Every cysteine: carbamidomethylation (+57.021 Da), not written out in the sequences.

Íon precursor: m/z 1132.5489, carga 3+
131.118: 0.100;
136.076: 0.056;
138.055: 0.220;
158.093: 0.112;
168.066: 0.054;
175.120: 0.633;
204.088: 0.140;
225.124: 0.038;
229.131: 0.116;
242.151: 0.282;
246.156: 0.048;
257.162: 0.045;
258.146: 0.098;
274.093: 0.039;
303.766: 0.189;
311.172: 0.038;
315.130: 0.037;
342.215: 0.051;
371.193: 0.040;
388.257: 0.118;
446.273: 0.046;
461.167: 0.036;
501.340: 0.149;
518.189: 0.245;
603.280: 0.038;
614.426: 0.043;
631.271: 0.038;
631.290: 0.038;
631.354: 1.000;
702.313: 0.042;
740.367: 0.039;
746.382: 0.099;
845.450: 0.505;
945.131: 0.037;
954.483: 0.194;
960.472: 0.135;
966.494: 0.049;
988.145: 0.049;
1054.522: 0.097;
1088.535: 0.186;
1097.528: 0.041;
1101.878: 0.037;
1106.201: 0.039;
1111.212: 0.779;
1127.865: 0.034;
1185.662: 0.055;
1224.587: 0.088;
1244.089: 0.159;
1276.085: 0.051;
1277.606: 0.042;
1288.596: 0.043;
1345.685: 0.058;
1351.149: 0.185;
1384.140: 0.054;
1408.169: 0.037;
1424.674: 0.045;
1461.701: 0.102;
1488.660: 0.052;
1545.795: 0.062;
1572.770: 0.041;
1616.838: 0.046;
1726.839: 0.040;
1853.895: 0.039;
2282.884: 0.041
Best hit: LQEEM[Oxidation]VQREEAESTLQSFRQDVDNASLAR
Conf.: 90%
Competing matches: -
Modified residues: oxidation on M5
Molecular formula: C139H227N43O54S
Theoretical neutral mass: 3394.6059 Da
Share of listed intensity explained: 62%
Cleavages seen: 12 of 28
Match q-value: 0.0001
Neutral mass: 3394.625 Da
Ions assigned:
158.093 → y1-NH3
175.120 → y1
225.124 → b2-NH3
229.131 → y2-NH3
242.151 → b2
246.156 → y2
342.215 → y3-NH3
371.193 → b3
446.273 → y4
631.354 → y6
746.382 → y7
845.450 → y8
954.483 → y17++
960.472 → y9
1054.522 → y19++
1088.535 → y10
1111.212 → parent-CH4SO+++
1224.587 → b10-CH4SO
1276.085 → b21++
1288.596 → b10
1424.674 → b12-CH4SO
1461.701 → y13-NH3
1488.660 → b12
1853.895 → b16-CH4SO

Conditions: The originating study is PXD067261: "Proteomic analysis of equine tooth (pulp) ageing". The sample analysed here came from Equus caballus. Sample conditions: material: dental pulp of cheek tooth; extract: guanidine hydrochloride extract. The proteins underwent trypsin digestion. Spectrometer: Q Exactive HF.